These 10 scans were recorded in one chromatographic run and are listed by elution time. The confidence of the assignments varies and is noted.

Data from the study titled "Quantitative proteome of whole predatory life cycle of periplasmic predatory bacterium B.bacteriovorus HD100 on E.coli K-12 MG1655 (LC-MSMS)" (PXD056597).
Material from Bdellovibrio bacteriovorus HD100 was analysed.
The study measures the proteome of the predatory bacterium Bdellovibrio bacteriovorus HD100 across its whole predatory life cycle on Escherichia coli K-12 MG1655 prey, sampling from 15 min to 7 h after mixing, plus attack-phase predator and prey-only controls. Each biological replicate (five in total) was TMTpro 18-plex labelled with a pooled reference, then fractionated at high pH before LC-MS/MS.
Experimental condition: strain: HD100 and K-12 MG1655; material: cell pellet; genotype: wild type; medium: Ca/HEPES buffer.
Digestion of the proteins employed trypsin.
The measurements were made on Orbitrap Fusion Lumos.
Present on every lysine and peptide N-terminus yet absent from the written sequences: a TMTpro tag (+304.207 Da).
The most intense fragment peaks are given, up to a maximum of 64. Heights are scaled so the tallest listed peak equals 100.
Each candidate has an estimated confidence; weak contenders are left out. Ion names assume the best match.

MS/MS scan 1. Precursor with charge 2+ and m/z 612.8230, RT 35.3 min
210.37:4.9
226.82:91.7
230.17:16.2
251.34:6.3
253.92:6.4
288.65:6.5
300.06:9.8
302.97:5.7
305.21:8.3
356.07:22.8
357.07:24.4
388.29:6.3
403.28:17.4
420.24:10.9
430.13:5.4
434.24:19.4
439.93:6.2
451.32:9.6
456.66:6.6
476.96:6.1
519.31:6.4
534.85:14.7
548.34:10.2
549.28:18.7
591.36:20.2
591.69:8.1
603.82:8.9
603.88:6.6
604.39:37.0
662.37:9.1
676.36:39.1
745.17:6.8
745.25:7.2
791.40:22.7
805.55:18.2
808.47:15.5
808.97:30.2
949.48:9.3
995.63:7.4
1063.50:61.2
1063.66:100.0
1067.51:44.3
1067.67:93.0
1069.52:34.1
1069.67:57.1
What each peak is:
y4	434.24
y6 +LE	676.36
b2 +ED	549.28
b3 +L	662.37
b4 +E	791.40
b6 +TG	949.48
prec-H2O(2+)	603.82
tag ion	305.21
Proposed peptides:
* EDLETGTR | 90%

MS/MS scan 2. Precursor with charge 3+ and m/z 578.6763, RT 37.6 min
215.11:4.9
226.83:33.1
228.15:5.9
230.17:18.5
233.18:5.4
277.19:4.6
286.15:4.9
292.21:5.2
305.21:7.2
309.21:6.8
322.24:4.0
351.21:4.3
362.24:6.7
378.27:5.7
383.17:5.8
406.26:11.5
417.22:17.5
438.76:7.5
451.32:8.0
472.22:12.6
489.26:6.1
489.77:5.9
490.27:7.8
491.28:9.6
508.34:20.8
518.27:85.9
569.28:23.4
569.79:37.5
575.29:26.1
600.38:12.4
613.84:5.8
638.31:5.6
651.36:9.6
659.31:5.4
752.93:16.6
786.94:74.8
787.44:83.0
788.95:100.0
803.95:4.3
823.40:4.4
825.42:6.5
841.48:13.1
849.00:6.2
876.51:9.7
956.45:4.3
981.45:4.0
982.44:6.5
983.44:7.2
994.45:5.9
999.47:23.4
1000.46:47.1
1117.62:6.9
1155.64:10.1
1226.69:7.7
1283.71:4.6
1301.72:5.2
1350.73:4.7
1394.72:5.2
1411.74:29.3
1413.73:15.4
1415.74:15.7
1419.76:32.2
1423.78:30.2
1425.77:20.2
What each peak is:
y1 +K	451.32
y2 +G	508.34
y6	876.51
y6(2+)	438.76
y9 +PGS	1117.62
b1 +G	362.24
b3(2+) +VR	309.21
b9	1155.64
b10 +A	1226.69
b10(2+)	613.84
b11 +G	1283.71
b3-NH3	600.38
b6-NH3	841.48
tag ion	305.21
Proposed peptides:
* GVRPGSPAEAGK | 90%

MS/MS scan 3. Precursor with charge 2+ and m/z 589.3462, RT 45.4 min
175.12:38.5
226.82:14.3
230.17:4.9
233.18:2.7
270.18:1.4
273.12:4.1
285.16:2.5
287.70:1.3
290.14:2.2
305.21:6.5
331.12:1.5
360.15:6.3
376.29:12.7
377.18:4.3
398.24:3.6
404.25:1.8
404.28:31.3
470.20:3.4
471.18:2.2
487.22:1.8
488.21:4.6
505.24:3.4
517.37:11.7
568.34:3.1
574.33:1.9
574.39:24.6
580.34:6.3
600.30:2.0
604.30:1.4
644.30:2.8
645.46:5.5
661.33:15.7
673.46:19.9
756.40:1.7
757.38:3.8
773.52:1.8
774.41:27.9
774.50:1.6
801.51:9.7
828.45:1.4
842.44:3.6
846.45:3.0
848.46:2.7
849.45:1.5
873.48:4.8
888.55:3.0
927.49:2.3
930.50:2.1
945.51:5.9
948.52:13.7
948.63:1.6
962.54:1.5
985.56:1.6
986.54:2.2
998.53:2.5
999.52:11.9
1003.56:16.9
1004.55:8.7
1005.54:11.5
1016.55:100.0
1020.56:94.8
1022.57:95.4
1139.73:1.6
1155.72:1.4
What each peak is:
y1 +R	175.12
y2 +D	290.14
y3 +S	377.18
y4 +Q	505.24
y5 +V	604.30
y6 +G	661.33
y7 +I	774.41
b1 +V	404.28
b2 +I	517.37
b3 +G	574.39
b4 +V	673.46
b5 +Q	801.51
b6 +S	888.55
b7 +D	1003.56
y2-NH3	273.12
y3-NH3	360.15
y4-H2O	487.22
y4-NH3	488.21
y6-NH3	644.30
y7-H2O	756.40
y7-NH3	757.38
b7-H2O	985.56
b7-NH3	986.54
a1	376.29
a4	645.46
a5	773.52
prec-H2O(2+)	580.34
IGV internal	270.18
GVQ internal	285.16
QSD internal	331.12
IGVQ internal	398.24
tag ion	305.21
Proposed peptides:
* VIGVQSDR | 99%

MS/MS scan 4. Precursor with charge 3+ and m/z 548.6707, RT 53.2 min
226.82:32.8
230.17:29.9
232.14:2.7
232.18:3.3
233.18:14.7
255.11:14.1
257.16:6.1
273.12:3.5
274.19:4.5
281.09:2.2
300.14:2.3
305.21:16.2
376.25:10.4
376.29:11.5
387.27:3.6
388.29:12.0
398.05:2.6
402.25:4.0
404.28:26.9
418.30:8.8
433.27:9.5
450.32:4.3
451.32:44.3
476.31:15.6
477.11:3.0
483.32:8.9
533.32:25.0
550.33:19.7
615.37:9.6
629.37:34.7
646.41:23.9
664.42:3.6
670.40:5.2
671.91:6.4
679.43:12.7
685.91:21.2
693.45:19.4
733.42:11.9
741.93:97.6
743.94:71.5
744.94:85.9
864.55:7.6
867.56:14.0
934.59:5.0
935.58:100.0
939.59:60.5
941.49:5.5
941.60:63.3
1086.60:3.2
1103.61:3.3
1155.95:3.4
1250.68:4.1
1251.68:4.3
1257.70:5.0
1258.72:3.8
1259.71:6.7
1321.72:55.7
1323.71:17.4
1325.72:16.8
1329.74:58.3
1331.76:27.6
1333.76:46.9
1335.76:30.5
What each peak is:
y2 +VR	274.19
y3 +I	387.27
y4 +Y	550.33
b1 +V	404.28
b2 +E	533.32
b3(2+) +K	483.32
b5(2+) +EY	629.37
b6(2+) +I	685.91
y2-NH3	257.16
a1	376.29
tag ion	305.21
Proposed peptides:
* VEKEYIVR | 90%

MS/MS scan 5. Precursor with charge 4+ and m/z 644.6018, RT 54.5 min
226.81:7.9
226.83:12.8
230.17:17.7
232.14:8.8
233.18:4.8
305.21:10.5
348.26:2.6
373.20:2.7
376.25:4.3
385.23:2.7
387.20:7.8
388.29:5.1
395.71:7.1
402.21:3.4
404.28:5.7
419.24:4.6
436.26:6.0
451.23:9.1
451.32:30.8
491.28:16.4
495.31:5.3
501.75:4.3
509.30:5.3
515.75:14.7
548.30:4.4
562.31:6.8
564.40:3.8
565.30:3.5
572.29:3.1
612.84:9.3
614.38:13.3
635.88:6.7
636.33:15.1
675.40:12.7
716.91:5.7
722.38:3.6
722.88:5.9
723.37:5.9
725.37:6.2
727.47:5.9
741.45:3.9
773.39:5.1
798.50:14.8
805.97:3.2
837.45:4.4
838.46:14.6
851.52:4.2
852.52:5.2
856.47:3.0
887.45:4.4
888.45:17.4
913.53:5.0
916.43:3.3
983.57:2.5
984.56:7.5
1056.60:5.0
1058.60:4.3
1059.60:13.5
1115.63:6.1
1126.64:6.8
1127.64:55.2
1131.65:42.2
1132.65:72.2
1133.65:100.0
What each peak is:
y1 +K	451.32
y7(2+)	716.91
b2 +EM	565.30
b3 +A	636.33
b4 +H	773.39
b4(2+)	387.20
b5(2+) +Q	451.23
b6(2+) +E	515.75
b7(2+) +L	572.29
tag ion	305.21
Proposed peptides:
* EMAHQELGMDVM[Oxidation]KK | 45%
* EMAHQELGM[Oxidation]DVMKK | 45%
Too few site-determining ions to place the modification firmly.

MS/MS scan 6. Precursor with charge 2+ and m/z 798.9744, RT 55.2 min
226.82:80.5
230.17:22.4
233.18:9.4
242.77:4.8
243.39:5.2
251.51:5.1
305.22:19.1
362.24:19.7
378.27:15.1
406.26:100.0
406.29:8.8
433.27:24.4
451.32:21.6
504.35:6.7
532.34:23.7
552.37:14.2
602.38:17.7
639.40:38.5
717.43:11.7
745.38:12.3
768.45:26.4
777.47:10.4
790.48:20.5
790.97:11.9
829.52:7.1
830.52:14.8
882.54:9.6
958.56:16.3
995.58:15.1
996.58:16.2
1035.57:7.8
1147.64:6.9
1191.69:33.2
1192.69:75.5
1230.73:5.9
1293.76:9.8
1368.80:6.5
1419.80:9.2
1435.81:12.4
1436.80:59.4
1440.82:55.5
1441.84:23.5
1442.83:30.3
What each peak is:
y1 +K	451.32
y2 +T	552.37
y3 +S	639.40
y4 +E	768.45
y6 +NL	995.58
y8 +PV	1191.69
b1 +T	406.26
b3 +PV	602.38
b5 +NL	829.52
b6 +E	958.56
a1	378.27
prec-NH3(2+)	790.48
tag ion	305.22
y6 M+1	996.58
Proposed peptides:
* TPVNLESTK | 99%

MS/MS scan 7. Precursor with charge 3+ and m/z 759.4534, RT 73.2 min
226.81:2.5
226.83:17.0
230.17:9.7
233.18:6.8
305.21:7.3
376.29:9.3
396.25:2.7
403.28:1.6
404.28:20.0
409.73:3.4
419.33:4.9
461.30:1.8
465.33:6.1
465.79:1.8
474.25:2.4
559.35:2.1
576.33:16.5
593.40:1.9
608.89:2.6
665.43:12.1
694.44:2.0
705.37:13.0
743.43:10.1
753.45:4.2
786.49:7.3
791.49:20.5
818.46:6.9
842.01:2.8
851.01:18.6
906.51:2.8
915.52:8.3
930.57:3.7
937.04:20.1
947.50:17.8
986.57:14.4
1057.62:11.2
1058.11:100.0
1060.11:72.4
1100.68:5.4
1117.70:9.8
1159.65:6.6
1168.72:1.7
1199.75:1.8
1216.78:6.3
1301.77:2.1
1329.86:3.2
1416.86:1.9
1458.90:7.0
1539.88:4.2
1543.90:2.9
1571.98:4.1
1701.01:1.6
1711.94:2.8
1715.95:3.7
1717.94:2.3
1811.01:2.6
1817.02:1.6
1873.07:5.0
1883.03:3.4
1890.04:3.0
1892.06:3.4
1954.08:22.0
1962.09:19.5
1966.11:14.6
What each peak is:
y8(2+)	608.89
y9 +I	1329.86
y9(2+)	665.43
y10 +E	1458.90
y11 +I	1571.98
y11(2+)	786.49
y12 +E	1701.01
y12(2+)	851.01
y14 +GD	1873.07
y14(2+)	937.04
b1 +V	404.28
b2 +G	461.30
b3 +D	576.33
b4 +E	705.37
b5 +I	818.46
b6 +E	947.50
y12-H2O(2+)	842.01
a1	376.29
prec-H2O(3+)	753.45
tag ion	305.21
Proposed peptides:
* VGDEIEIIGIRPTQK | 99%

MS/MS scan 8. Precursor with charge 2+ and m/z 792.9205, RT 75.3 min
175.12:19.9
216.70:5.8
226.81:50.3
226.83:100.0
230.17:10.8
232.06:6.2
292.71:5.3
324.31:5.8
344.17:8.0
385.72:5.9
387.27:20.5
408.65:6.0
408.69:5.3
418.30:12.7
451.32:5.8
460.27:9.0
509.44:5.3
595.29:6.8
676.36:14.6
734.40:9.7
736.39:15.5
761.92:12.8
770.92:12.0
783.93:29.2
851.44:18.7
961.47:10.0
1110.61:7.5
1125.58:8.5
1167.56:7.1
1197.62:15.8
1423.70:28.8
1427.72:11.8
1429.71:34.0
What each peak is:
y1 +R	175.12
y3 +VW	460.27
y6 +VYE	851.44
y9 +SND	1167.56
b1 +L	418.30
b4 +SND	734.40
b7 +VYE	1125.58
y2-NH3	344.17
Proposed peptides:
* LSNDVYEVWR | 90%

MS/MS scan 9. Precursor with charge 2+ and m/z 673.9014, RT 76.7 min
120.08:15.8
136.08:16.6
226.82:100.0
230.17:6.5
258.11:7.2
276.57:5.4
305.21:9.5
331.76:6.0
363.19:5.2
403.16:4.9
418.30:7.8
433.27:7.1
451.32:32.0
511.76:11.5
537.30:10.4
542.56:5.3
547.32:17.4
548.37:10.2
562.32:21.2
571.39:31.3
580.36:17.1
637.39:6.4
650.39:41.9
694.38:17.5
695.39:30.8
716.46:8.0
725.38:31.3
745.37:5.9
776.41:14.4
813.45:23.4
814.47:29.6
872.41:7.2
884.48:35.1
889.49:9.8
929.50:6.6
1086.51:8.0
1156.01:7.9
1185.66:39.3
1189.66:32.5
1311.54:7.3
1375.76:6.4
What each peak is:
y5	571.39
y8 +AGD	814.47
y9 +D	929.50
b1 +L	418.30
b5	776.41
b6 +I	889.49
tag ion	305.21
Proposed peptides:
* LDAGDIIGIR | 90%

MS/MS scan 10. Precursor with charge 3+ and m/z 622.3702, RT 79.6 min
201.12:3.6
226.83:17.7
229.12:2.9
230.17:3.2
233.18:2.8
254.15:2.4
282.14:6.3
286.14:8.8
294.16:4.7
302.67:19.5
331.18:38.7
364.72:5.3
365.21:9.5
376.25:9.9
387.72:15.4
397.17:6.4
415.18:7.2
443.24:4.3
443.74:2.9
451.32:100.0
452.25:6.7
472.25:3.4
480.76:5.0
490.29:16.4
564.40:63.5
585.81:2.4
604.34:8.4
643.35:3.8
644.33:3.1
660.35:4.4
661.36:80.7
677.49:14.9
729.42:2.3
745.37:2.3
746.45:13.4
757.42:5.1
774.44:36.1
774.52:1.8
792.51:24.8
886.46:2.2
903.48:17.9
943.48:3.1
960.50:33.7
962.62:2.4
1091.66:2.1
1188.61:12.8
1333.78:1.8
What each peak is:
y1 +K	451.32
y2 +L	564.40
y3 +L	677.49
y4 +D	792.51
y6 +GI	962.62
y7 +E	1091.66
b1 +A	376.25
b2 +N	490.29
b3 +N	604.34
b4 +G	661.36
b5 +I	774.44
b6 +E	903.48
b7 +G	960.50
b9 +ID	1188.61
b4-H2O	643.35
b4-NH3	644.33
b5-NH3	757.42
b6-NH3	886.46
b7-NH3	943.48
a5	746.45
ID-CO internal	201.12
ID internal	229.12
GID internal	286.14
EGID internal	415.18
Proposed peptides:
* ANNGIEGIDLLK | 99%